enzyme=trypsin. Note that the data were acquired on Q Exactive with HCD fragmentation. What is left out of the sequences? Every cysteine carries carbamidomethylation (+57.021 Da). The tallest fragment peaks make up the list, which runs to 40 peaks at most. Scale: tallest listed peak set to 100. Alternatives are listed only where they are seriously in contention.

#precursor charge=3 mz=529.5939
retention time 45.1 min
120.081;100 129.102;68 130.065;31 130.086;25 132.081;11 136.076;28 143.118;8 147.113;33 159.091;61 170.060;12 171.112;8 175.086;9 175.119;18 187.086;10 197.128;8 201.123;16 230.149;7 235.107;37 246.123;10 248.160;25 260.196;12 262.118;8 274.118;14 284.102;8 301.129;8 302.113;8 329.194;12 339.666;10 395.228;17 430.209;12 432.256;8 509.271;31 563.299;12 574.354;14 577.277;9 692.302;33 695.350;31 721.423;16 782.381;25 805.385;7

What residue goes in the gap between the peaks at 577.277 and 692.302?
That is a gap of 115.025, so it matches aspartate (D) (residue mass 115.027).

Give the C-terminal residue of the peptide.
That is lysine (K).

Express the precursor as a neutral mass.
Computed: 1585.760 Da. Method: (m/z − 1.00728) × 3.

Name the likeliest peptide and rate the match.
DFKWDLSWNFTK
ID confidence: 0.99

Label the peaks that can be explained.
{"immonium F": 120.081, "y1-H2O": 129.102, "y1-NH3": 130.086, "y1": 147.113, "immonium W": 159.091, "int(LS)": 201.123, "y2-H2O": 230.149, "a2": 235.107, "int(SW-CO)": 246.123, "y2": 248.160, "int(NF)": 262.118, "int(SW)": 274.118, "int(WN)": 301.129, "int(WD)": 302.113, "y5-NH3(2+)": 339.666, "y3": 395.228, "int(KWD)": 430.209, "y4": 509.271, "b4": 577.277, "b5": 692.302, "y5": 695.350, "y6": 782.381, "b6": 805.385}

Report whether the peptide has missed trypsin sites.
Missed after K3; count 1.

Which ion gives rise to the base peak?
The peak at m/z 120.081 is the ion immonium F, which here means the immonium ion of phenylalanine.